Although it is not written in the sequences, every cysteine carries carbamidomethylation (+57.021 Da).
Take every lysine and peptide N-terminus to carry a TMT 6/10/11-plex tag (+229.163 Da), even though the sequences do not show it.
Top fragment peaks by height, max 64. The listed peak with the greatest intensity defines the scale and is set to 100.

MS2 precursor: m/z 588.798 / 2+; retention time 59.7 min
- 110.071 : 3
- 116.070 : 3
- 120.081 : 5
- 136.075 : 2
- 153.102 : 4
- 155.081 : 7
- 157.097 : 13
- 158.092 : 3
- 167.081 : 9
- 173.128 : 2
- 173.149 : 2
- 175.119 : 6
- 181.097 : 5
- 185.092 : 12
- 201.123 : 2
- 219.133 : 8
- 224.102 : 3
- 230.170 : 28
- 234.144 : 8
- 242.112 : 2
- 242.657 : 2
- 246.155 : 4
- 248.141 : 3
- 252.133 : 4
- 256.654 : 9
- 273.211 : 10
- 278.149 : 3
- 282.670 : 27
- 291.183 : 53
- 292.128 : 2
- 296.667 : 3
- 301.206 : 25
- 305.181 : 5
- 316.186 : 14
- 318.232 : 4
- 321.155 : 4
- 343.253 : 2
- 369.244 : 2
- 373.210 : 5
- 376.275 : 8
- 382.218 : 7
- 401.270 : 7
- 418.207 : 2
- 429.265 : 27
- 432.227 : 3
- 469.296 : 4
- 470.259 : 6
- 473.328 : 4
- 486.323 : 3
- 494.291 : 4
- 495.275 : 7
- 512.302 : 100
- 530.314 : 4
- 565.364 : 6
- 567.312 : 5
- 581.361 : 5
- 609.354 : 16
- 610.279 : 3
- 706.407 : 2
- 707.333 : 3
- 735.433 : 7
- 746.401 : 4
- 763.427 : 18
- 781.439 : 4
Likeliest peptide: AQT(ph)PPGPSL
P(correct): 99%
Chemical formula: C46[13C]4H83N11[15N]O18P | Calculated mass: 1175.5790 Da | Cleavages seen: 7 of 8 | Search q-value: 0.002 | Protein match: Serine/arginine repetitive matrix protein 2 (SRRM2, Q9UQ35) | Taxon: Homo sapiens | Neutral mass: 1175.581 Da | Cleavage: one end was not made by the enzyme
Labelled peaks: y2 (219.133); y3 (316.186); y4 (373.210); y5 (470.259); y6 (567.312); b1 (301.206); b2 (429.265); b3 (610.279); b4 (707.333); y2-H2O (201.123); b3-H3PO4 (512.302); b4-H3PO4 (609.354); b5-H3PO4 (706.407); b6-H3PO4 (763.427); a1 (273.211); a2 (401.270); internal PG (155.081); internal PS-CO (157.097); internal PS-H2O (167.081); internal PS (185.092); internal GPS-H2O (224.102); internal GPS (242.112); internal PPG (252.133); intact tag (230.170)

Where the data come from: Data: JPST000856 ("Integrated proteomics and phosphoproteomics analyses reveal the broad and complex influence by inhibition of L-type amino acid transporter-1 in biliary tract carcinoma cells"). The sample was prepared from Homo sapiens. Sample conditions: strain: HuCCT1; material: biliary tract cancer cells; extract: IMAC phosphopeptide enrichment. Proteins were cut into peptides with trypsin. For these measurements the instrument was Q Exactive.